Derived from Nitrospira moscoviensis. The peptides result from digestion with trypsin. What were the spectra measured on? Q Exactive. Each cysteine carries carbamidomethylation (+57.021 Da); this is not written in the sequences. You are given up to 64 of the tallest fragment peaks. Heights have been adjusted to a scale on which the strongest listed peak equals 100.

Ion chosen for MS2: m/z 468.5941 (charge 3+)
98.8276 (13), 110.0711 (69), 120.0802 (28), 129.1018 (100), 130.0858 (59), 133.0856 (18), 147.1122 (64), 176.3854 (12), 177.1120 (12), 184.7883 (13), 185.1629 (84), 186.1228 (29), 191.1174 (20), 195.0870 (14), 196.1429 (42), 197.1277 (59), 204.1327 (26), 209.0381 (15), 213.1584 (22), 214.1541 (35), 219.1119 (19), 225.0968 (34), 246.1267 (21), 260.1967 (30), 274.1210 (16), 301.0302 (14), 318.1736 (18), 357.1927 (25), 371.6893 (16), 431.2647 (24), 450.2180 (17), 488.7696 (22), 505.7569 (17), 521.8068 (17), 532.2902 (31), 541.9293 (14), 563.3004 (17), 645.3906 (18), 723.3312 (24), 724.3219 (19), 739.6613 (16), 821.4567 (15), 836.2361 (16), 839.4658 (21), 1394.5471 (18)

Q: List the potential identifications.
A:
* QIVSHGHLTLNGK: very strong

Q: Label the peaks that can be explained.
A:
y1: 147.1122
y2: 204.1327
y3: 318.1736
y4: 431.2647
y6: 645.3906
y8: 839.4658
y9^2: 488.7696
y10^2: 532.2902
y1-H2O: 129.1018
y1-NH3: 130.0858
y2-H2O: 186.1228
y8-H2O: 821.4567
b7-NH3^2: 371.6893
a2: 214.1541
imm(H): 110.0711

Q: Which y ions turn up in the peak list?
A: y1, y2, y3, y4, y6, y8, y9 and y10.

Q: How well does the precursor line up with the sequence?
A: That is an error of -5.4 ppm, since the calculated m/z is 468.5966.